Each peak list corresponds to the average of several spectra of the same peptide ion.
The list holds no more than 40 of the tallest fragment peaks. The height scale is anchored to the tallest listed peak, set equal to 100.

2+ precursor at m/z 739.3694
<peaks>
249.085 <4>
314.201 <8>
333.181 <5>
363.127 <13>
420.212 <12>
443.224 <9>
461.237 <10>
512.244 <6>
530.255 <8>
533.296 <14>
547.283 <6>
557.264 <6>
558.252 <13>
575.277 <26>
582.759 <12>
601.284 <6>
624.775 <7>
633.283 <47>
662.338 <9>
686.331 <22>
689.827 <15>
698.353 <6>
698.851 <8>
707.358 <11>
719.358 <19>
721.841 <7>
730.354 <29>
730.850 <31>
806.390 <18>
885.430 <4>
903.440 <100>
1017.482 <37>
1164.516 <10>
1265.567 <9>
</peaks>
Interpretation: VLTM[Oxidation]NPSGELSSAR (99%)
Modifications: oxidation on M4 | Molecular formula: C60H104N18O23S | Protein: Phenylalanine/tyrosine ammonia-lyase (PAL1, Q8VXG7) | Organism: Zea mays
Peak annotations:
903.440	y9+
633.283	y12++
1017.482	y10+
730.850	precursor-NH3++
730.354	precursor-H2O++
575.277	b5+
719.358	y7+
806.390	y8+
689.827	y13++
533.296	y5+
558.252	b5-NH3+
363.127	internal TM[Oxidation]N
420.212	y4+
582.759	y11++
707.358	precursor-CH4SO++
1164.516	y11+
461.237	b4+
662.338	y6+
443.224	b4-H2O+
1265.567	y12+
314.201	b3+
624.775	y12-NH3++
547.283	a5+
557.264	b5-H2O+
601.284	y12-CH4SO++
333.181	y3+
249.085	internal TM[Oxidation]
885.430	y9-H2O+

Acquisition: The analysed material came from Zea mays. Fragmented using CID.